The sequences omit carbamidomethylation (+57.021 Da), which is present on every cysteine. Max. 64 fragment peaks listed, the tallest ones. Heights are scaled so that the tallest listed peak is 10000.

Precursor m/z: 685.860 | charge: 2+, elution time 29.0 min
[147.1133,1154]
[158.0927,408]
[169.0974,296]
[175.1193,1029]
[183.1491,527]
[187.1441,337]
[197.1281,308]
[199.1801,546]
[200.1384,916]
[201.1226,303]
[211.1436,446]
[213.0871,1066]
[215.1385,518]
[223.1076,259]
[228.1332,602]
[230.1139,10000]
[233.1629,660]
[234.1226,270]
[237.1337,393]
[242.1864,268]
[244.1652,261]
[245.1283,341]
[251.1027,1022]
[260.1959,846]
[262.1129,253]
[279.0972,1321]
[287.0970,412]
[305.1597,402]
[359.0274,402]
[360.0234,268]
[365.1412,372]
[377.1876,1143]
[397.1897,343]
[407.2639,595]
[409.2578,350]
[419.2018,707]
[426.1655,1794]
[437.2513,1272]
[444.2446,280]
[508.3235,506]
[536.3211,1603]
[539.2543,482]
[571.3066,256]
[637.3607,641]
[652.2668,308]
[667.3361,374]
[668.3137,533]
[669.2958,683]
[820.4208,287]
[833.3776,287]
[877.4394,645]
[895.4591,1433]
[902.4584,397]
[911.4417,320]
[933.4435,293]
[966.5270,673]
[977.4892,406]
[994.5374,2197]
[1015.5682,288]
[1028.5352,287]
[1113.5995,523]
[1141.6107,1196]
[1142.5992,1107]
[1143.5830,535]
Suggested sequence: SLVHVTNSGVFPN
Estimated confidence: confident
Elemental formula: C61H95N17O19
Monoisotopic mass: 1369.6990 Da
Explained intensity: 49%
Bond coverage: 7 of 12
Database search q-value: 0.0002
Precursor neutral mass: 1369.705 Da
Cleavage: one end was not made by the enzyme
Order taken from the database: S1-L2, V3-H4, N7-G9, P12-N13
Fragment assignments: [(230.1139, "y2"), (377.1876, "y3"), (201.1226, "b2"), (437.2513, "b4"), (536.3211, "b5"), (637.3607, "b6"), (895.4591, "b9"), (994.5374, "b10"), (1141.6107, "b11"), (571.3066, "b11(2+)"), (213.0871, "y2-NH3"), (820.4208, "b8-H2O"), (877.4394, "b9-H2O"), (977.4892, "b10-NH3"), (409.2578, "a4"), (508.3235, "a5"), (237.1337, "internal VH"), (245.1283, "internal FP")]

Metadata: The digestion used trypsin. Fragmented by HCD.